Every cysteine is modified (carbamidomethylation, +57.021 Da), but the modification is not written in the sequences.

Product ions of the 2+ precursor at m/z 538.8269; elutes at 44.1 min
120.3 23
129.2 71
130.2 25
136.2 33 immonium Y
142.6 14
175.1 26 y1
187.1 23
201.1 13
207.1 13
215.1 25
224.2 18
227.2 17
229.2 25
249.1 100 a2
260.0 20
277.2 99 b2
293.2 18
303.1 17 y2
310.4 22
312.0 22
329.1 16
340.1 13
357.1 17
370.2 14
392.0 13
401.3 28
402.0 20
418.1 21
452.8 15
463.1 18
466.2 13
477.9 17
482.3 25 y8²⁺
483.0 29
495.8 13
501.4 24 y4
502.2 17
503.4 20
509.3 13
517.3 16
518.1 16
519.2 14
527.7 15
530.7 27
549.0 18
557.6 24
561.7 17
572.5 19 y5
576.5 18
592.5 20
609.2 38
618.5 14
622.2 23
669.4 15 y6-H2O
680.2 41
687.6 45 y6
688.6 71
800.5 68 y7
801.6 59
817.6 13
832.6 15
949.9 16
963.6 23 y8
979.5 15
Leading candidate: LYLDAVVKR [99%]
Formula: C50H85N13O13

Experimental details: This one is from Methylorubrum extorquens PA1. Recorded for this sample: strain: PA1; material: bacterial cells. The peptides come from proteins digested with trypsin. Instrument and fragmentation method: Orbitrap Fusion, HCD. Fragments were measured at unit resolution, so match them within 0.5 m/z.